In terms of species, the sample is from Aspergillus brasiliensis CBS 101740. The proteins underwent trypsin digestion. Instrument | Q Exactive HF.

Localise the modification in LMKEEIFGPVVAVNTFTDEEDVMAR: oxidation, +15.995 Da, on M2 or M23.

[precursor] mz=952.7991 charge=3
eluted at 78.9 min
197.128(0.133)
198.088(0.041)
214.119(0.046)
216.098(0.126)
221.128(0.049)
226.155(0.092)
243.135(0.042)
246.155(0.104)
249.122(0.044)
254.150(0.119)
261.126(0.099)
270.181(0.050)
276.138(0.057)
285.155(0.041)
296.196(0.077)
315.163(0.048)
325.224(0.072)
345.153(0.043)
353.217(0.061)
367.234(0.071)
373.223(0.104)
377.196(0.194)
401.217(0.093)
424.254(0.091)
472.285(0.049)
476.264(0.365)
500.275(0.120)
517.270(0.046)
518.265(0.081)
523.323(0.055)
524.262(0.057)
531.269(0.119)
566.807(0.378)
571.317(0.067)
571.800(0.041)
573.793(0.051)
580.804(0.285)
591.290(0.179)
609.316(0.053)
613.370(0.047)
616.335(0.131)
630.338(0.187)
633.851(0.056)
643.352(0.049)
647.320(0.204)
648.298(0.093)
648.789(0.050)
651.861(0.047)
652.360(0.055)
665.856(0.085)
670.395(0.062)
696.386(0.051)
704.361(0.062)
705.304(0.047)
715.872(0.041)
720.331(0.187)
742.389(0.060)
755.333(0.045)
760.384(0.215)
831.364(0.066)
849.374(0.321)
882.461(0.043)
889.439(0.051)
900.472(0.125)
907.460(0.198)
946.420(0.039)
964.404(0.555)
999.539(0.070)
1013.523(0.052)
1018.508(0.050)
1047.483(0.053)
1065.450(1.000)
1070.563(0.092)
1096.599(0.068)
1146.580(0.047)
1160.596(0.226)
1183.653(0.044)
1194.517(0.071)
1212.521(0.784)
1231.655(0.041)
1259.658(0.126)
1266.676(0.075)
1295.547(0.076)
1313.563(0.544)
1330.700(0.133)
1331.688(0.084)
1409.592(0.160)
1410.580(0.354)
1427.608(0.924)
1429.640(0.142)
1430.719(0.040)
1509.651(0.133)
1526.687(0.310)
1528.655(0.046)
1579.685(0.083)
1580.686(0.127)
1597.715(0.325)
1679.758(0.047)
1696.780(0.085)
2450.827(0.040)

There is a fit between y9 at 1065.450, y10 at 1212.521 and y12 at 1427.608 and M2, and none between y9 at 1065.450, y10 at 1212.521 and y12 at 1427.608 and M23. The site is M2, that is, LM[Oxidation]KEEIFGPVVAVNTFTDEEDVMAR.

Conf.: very high, 99%
Annotation: 197.128 -> b2-CH4SO | 198.088 -> NT-H2O internal | 214.119 -> VN internal | 216.098 -> NT internal | 221.128 -> TF-CO internal | 243.135 -> EI internal | 246.155 -> y2 | 249.122 -> TF internal | 254.150 -> GPV internal | 261.126 -> b2 | 270.181 -> VVA internal | 276.138 -> M[Oxidation]K internal | 285.155 -> AVN internal | 296.196 -> PVV internal | 315.163 -> VNT internal | 325.224 -> b3-CH4SO | 353.217 -> GPVV internal | 367.234 -> PVVA internal | 377.196 -> y3 | 401.217 -> FGPV internal | 476.264 -> y4 | 518.265 -> b4 | 531.269 -> b9²⁺ | 571.800 -> b10-H2O²⁺ | 580.804 -> b10²⁺ | 591.290 -> y5 | 630.338 -> b11²⁺ | 665.856 -> b12²⁺ | 696.386 -> b6-CH4SO | 705.304 -> y12-H2O²⁺ | 720.331 -> y6 | 755.333 -> y13-NH3²⁺ | 760.384 -> b6 | 831.364 -> y7-H2O | 849.374 -> y7 | 889.439 -> b7-H2O | 907.460 -> b7 | 964.404 -> y8 | 1065.450 -> y9 | 1096.599 -> b10-CH4SO | 1160.596 -> b10 | 1194.517 -> y10-H2O | 1212.521 -> y10 | 1259.658 -> b11 | 1295.547 -> y11-H2O | 1313.563 -> y11 | 1330.700 -> b12 | 1409.592 -> y12-H2O | 1410.580 -> y12-NH3 | 1427.608 -> y12 | 1509.651 -> y13-NH3 | 1526.687 -> y13 | 1579.685 -> y14-H2O | 1580.686 -> y14-NH3 | 1597.715 -> y14 | 1679.758 -> y15-NH3 | 1696.780 -> y15